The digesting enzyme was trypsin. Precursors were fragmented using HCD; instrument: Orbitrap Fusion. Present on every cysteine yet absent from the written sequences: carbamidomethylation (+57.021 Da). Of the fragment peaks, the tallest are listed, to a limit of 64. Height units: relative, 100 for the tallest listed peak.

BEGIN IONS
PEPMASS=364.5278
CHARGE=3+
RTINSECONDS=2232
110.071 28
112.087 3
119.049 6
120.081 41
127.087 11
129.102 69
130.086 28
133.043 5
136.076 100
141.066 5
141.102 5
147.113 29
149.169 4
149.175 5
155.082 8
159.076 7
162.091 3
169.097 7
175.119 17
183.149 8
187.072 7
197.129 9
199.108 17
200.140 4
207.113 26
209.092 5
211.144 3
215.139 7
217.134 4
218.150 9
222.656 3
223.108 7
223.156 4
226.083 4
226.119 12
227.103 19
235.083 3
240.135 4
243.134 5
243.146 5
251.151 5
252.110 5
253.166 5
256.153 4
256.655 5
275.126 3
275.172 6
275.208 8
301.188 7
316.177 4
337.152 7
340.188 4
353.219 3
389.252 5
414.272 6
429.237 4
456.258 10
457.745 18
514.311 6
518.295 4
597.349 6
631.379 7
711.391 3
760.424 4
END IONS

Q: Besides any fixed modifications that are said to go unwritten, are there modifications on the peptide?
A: Negative.

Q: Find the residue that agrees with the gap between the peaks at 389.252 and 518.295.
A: Subtraction gives 129.043, which matches the residue mass of glutamate (E) (129.043).

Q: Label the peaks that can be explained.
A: [(147.113, "y1"), (275.208, "y2"), (389.252, "y3"), (518.295, "y4"), (631.379, "y5"), (760.424, "y6"), (429.237, "y7(2+)"), (129.102, "y1-H2O"), (130.086, "y1-NH3"), (207.113, "a2"), (340.188, "internal PEL"), (136.076, "imm(Y)")]

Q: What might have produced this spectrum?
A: YAPELENKK (firm, 99%)

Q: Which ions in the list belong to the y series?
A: y1, y2, y3, y4, y5, y6 and y7.

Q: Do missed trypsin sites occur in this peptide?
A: Yes, 1: after K8.